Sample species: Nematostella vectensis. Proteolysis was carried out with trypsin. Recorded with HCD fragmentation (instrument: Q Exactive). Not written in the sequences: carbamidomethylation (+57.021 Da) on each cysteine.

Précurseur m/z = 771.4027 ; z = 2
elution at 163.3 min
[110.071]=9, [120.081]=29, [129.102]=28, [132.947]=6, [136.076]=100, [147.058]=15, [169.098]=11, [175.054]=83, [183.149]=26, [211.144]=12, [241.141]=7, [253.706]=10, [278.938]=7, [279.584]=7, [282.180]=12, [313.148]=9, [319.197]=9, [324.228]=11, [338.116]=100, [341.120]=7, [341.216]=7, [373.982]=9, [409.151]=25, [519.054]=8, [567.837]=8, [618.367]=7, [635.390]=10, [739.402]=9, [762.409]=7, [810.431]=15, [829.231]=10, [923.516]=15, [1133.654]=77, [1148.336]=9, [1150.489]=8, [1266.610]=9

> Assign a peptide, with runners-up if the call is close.
(carb)-MYAPLLAAFTTTAK
Confidence in the match: 0.90

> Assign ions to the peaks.
imm. F = 120.08, y1-H2O = 129.10, imm. Y = 136.08, a1 = 147.06, internal AP = 169.10, b1 = 175.05, internal PL-CO = 183.15, internal PL = 211.14, internal APL = 282.18, y3 = 319.20, internal PLL = 324.23, b2 = 338.12, b3 = 409.15, y7 = 739.40, y8 = 810.43, y9 = 923.52, y11 = 1133.65

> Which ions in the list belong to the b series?
b1, b2 and b3.

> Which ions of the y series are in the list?
y3, y7, y8, y9 and y11.

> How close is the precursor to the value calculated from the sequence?
The expected m/z is 771.4053, making the error -3.3 ppm.